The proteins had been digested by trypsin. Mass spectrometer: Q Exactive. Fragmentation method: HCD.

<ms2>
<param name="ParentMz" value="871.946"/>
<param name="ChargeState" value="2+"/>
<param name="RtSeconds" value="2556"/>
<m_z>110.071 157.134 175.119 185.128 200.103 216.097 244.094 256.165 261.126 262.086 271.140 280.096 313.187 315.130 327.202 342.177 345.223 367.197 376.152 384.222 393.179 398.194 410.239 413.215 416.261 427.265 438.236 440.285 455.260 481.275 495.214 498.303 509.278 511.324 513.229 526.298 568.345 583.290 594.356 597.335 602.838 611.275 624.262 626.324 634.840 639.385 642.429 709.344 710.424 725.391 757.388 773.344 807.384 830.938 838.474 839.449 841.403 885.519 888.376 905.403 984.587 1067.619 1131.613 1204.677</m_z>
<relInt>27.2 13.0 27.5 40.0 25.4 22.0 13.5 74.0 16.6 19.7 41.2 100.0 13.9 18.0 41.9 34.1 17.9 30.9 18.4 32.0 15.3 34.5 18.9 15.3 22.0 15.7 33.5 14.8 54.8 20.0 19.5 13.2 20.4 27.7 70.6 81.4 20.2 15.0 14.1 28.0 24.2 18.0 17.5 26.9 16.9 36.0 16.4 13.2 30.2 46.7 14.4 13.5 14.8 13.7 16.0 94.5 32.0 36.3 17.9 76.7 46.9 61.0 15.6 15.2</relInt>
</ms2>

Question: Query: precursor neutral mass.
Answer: Neutral mass = 2 × (m/z − 1.00728) = 1741.877 Da.

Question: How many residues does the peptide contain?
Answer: 17 residues long.

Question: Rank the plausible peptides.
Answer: ALAAQALAQPTAQDLM[+15.9949]N
Confidence: 99%
Alternatives: -

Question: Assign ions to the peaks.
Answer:
- 157.134: a2
- 185.128: b2
- 216.097: y2-CH4SO
- 256.165: b3
- 262.086: y2-H2O
- 271.140: int AAQ
- 280.096: y2
- 313.187: int QAL
- 315.130: int AQD
- 327.202: b4
- 342.177: int AAQA
- 376.152: y3-NH3
- 384.222: int LAAQ
- 393.179: y3
- 410.239: int LAQP
- 427.265: a5
- 438.236: b5-NH3
- 455.260: b5
- 498.303: a6
- 513.229: int PTAQD
- 526.298: b6
- 639.385: b7
- 710.424: b8
- 838.474: b9
- 841.403: y8-CH4SO
- 888.376: y8-NH3
- 905.403: y8

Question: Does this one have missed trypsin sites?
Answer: Zero.

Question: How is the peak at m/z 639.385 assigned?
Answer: m/z 639.385 corresponds to b7, i.e. the first 7 residues (ALAAQAL), charge 1+.